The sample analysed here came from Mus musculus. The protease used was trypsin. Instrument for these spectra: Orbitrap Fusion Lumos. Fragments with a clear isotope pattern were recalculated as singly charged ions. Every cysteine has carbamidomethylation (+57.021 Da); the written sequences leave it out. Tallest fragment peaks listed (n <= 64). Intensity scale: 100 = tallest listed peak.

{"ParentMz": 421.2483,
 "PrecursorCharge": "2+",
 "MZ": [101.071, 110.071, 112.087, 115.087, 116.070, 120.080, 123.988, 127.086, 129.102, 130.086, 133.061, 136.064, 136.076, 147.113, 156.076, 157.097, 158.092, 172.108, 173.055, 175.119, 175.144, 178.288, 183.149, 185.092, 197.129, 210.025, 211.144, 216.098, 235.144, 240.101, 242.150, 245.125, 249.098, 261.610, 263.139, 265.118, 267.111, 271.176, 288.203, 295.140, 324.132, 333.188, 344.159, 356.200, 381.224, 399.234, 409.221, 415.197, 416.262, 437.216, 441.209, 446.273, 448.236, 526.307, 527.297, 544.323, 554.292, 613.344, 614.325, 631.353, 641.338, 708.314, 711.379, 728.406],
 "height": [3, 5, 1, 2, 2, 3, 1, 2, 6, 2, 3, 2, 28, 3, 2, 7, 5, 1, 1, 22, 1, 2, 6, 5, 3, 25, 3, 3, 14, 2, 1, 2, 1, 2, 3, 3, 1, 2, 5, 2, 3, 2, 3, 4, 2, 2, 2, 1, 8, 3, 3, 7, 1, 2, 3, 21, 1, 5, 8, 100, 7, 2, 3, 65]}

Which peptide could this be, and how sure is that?
1) LPSQQLR: 0.99

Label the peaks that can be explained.
101.071 [immonium Q], 112.087 [immonium R-NH3], 157.097 [internal-PS-CO], 158.092 [y1-NH3], 175.119 [y1], 183.149 [a2], 185.092 [internal-PS], 211.144 [b2], 216.098 [internal-SQ], 242.150 [internal-QL], 271.176 [y2-NH3], 288.203 [y2], 344.159 [internal-SQQ], 399.234 [y3-NH3], 416.262 [y3], 441.209 [internal-PSQQ], 526.307 [y4-H2O], 527.297 [y4-NH3], 544.323 [y4], 554.292 [b5], 613.344 [y5-H2O], 614.325 [y5-NH3], 631.353 [y5], 711.379 [y6-NH3], 728.406 [y6]

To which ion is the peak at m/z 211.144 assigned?
m/z 211.144 corresponds to b2, i.e. the first 2 residues (LP), charge 1+.

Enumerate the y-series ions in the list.
y1, y2, y3, y4, y5 and y6.